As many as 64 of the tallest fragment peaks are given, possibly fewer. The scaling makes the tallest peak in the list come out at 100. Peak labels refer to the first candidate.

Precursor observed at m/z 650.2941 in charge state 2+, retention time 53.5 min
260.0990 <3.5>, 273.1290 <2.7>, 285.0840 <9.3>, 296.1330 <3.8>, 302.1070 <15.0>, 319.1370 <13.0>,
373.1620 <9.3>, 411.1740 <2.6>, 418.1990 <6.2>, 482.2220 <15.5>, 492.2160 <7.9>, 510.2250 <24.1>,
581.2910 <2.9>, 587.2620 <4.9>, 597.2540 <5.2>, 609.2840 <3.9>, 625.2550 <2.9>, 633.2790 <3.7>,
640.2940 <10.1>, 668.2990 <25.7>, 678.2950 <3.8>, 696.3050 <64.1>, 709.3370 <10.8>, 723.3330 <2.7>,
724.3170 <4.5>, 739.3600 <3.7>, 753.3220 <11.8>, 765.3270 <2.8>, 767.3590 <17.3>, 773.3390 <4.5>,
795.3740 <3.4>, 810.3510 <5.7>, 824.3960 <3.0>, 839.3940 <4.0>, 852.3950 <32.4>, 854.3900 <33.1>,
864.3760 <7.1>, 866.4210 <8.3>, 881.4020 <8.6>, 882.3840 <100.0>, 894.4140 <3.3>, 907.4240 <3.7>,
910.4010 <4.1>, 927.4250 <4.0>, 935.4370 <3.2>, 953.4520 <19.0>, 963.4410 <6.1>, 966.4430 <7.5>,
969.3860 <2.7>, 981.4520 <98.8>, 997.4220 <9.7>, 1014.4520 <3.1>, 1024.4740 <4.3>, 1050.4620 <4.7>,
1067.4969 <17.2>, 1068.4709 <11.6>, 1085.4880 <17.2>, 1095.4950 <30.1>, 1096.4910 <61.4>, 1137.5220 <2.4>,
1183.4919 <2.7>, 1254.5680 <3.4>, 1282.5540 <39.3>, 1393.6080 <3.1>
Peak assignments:
319.1370: y2 +NW
927.4250: y6
1014.4520: y7 +S
1085.4880: y8 +A
510.2250: b5
696.3050: b6 +W
882.3840: b7 +W
981.4520: b8 +V
1095.4950: b9 +N
587.2620: y4-NH3
773.3390: y5-NH3
910.4010: y6-NH3
997.4220: y7-NH3
1068.4709: y8-NH3
492.2160: b5-H2O
678.2950: b6-H2O
864.3760: b7-H2O
963.4410: b8-H2O
482.2220: b8-H2O 2+
854.3900: a7
953.4520: a8
1067.4969: a9
296.1330: internal ASH
373.1620: internal WW
411.1740: internal SHW
597.2540: internal SHWW
609.2840: internal HWWV
Proposed sequence: DVASHWWVNW
Confidence: confident, 99%
Modified residues: none
Error: -7.4 ppm
Intensity explained: 60%
Cleavages seen: 8 of 9
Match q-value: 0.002
Protein: NUAK family SNF1-like kinase 2 (NUAK2, Q9H093)
Location: 296-305
Organism: Homo sapiens
Neutral mass: 1298.574 Da
Order not fixed by the main ion series: D1-V2

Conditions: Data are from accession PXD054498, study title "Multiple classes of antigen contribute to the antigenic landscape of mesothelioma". Sample: Homo sapiens. Conditions of this sample: material: pleural effusion cells; clinical group: epithelioid malignant pleural mesothelioma; extract: HLA class I peptides (W6/32 immunoprecipitation). There was no protease digestion in this experiment. Instrument = Bruker Daltonics timsTOF series.